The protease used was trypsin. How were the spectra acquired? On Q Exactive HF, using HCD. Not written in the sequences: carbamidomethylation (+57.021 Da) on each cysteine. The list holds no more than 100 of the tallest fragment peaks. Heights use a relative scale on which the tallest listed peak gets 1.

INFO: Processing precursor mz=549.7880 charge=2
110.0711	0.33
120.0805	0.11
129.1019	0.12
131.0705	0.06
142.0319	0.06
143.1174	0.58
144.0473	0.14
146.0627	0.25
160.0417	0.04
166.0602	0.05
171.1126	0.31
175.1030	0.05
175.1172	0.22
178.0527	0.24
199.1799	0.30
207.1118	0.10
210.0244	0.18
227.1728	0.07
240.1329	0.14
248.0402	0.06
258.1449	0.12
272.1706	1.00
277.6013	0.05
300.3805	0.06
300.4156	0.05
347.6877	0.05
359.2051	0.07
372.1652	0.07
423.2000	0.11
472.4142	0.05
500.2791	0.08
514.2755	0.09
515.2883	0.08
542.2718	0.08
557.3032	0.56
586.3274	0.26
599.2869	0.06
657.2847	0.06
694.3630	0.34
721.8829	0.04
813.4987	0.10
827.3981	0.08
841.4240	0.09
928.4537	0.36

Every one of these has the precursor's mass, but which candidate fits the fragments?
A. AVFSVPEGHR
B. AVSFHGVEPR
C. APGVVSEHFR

Selected: B, AVSFHGVEPR. In terms of matched b and y ions, the counts are 6 for A, 14 for B and 2 for C.

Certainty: firm
Interpreted peaks: imm H at 110.0711, imm F at 120.0805, a(2) at 143.1174, b(2) at 171.1126, y(1) at 175.1172, b(3)-H2O at 240.1329, b(3) at 258.1449, y(2) at 272.1706, y(6)^2+ at 347.6877, internal-SFH at 372.1652, internal-HGVE at 423.2000, y(4) at 500.2791, y(9)^2+ at 514.2755, b(5) at 542.2718, y(5) at 557.3032, b(6) at 599.2869, y(6) at 694.3630, b(8) at 827.3981, y(7) at 841.4240, y(8) at 928.4537